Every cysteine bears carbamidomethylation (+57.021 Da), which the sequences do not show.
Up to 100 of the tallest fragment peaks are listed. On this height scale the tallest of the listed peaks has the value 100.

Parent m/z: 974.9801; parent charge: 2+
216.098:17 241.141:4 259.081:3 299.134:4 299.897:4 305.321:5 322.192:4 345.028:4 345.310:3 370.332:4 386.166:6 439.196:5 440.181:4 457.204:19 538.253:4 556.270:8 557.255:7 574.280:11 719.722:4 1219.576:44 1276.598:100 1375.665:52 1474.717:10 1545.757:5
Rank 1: NTTSAVVGPSGVNEGWAFR, probability 90%
Molecular formula: C85H129N25O28
Mass error: +0.9 ppm
Bonds covered: 7 of 18
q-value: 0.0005
Source protein: Phycobilisome 32.3 kDa linker polypeptide, phycocyanin-associated, rod (cpcC, Q05237)
Order not fixed by the main ion series: N1-T2, T3-S4, P9-A17, F18-R19
Peak assignments: 216.098 -> b2, 299.134 -> b3-H2O, 322.192 -> y2, 386.166 -> b4-H2O, 457.204 -> b5-H2O, 556.270 -> b6-H2O, 557.255 -> b6-NH3, 574.280 -> b6, 1219.576 -> y11, 1276.598 -> y12, 1375.665 -> y13, 1474.717 -> y14, 1545.757 -> y15

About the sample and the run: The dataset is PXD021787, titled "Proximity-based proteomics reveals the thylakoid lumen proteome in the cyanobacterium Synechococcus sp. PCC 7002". Species in the dataset: Synechococcus sp. and Picosynechococcus sp. PCC 7002. Sample details: strain: PCC 7002; material: cells; medium: A+ medium, 37 °C, continuous light; treatment: biotin-phenol 2.5 mM 30 min then H2O2 10 mM 1 min (APEX2 labelling); extract: streptavidin enrichment of biotinylated proteins, on-bead trypsin digest. The digesting enzyme was trypsin. Instrument: Q Exactive HF-X. The software merged each recognised isotope cluster into one peak at charge 1.